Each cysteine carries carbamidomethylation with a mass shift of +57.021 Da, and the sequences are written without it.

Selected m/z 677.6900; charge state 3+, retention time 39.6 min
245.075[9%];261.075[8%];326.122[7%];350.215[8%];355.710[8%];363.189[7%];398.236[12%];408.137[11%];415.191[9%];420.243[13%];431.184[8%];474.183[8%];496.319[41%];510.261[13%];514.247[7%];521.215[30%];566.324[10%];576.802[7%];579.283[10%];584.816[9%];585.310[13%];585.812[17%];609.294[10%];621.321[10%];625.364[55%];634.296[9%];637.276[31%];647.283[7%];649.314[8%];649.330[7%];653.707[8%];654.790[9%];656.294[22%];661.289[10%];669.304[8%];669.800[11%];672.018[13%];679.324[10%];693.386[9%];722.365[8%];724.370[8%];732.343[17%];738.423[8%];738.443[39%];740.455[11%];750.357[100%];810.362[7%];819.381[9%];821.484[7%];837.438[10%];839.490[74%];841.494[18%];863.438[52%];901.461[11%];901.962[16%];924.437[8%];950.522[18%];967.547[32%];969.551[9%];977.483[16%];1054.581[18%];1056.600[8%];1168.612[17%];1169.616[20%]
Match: TKDEYLINSQTIEHIVK (99%)
Elemental formula: C90H147N23O30; Monoisotopic mass: 2030.0684 Da; Precursor error: -10.0 ppm; Backbone bonds with an ion: 10 of 16
Annotation: internal-DE 245.075; internal-HIV 350.215; internal-DEY 408.137; internal-NSQT 431.184; y4 496.319; internal-DEYL 521.215; y10(2+) 584.816; y5 625.364; b5 637.276; precursor-NH3(3+) 672.018; a6 722.365; b6-H2O 732.343; y6 738.443; b6 750.357; y7-H2O 821.484; y7 839.490; b7 863.438; y15(2+) 901.461; y15(2+) isotope 901.962; y8-NH3 950.522; y8 967.547; b8 977.483; y9 1054.581; y10 1168.612; y10 isotope 1169.616

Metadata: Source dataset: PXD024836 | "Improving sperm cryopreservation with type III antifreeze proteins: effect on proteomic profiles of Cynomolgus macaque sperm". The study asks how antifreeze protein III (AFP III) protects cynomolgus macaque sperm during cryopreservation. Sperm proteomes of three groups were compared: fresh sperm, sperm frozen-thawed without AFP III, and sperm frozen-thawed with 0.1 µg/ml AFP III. Proteins were digested with trypsin. Acquired on timsTOF Pro.